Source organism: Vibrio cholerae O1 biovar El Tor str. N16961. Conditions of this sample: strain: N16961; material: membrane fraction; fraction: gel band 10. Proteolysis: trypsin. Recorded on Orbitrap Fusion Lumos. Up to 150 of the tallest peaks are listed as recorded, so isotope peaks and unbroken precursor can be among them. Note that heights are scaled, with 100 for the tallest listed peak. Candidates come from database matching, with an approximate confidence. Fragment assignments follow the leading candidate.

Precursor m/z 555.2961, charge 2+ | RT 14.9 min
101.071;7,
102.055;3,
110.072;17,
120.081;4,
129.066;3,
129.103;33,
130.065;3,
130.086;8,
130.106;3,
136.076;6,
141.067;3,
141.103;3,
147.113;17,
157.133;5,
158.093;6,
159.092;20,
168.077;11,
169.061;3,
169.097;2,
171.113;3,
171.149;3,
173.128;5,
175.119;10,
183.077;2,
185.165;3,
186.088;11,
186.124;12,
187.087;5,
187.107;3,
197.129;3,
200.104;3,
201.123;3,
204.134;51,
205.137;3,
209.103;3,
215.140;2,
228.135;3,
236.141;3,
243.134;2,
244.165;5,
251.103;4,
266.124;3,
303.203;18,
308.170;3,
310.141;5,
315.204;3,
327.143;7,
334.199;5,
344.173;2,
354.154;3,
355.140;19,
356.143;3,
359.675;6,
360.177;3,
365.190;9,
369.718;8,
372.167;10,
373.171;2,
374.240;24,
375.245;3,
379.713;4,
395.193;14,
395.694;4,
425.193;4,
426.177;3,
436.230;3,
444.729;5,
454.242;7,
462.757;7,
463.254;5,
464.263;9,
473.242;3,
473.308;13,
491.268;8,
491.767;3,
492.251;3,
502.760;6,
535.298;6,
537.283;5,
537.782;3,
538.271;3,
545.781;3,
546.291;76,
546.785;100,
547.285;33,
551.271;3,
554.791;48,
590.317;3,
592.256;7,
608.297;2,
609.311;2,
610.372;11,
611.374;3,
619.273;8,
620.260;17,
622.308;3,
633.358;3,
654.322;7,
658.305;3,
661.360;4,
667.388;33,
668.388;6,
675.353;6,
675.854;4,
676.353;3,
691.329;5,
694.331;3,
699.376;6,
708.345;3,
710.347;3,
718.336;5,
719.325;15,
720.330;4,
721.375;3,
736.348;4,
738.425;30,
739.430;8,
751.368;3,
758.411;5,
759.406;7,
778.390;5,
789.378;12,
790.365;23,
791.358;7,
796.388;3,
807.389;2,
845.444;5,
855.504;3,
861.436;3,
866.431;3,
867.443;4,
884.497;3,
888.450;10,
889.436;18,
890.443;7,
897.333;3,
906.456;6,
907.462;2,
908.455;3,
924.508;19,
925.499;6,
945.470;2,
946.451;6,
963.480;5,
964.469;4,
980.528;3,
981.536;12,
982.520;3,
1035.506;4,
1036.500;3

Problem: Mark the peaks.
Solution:
y1 147.113
y2 204.134
y3 303.203
y4 374.240
y5 473.308
y6 610.372
y7 667.388
y7++ 334.199
y8 738.425
y8++ 369.718
y9 924.508
y9++ 462.757
y10 981.536
y10++ 491.268
b2 186.088
b3 372.167
b7 736.348
b8 807.389
b9 906.456
b10 963.480
y1-H2O 129.103
y1-NH3 130.086
y2-H2O 186.124
y2-NH3 187.107
y9-NH3++ 454.242
b2-H2O 168.077
b2-NH3 169.061
b3-H2O 354.154
b3-NH3 355.140
b4-H2O 425.193
b4-NH3 426.177
b6-H2O 619.273
b6-NH3 620.260
b6-H2O++ 310.141
b7-H2O 718.336
b7-NH3 719.325
b7-H2O++ 359.675
b8-H2O 789.378
b8-NH3 790.365
b8-H2O++ 395.193
b9-H2O 888.450
b9-NH3 889.436
b9-H2O++ 444.729
b10-H2O 945.470
b10-NH3 946.451
b10-H2O++ 473.242
a1 101.071
a2 158.093
a3 344.173
p-H2O++ 546.291
p-NH3++ 546.785
int AG 129.066
int VA 171.113
int AVG 228.135
int AGH 266.124
int HVA 308.170
immonium H 110.072
immonium W 159.092
y1-H2O isotope 130.106
y2 isotope 205.137
b3-NH3 isotope 356.143
b7-H2O++ isotope 360.177
b3 isotope 373.171
y4 isotope 375.245
b8-H2O++ isotope 395.694
y9++ isotope 463.254
y10++ isotope 491.767
p-NH3++ isotope 547.285
y6 isotope 611.374
y7 isotope 668.388
b7-NH3 isotope 720.330
y8 isotope 739.430
b9-NH3 isotope 890.443
b9 isotope 907.462

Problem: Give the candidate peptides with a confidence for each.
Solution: QGWAGHVAVGK
Confidence: confident
Other contenders: none in contention

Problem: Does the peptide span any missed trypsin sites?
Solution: Missed sites: 0.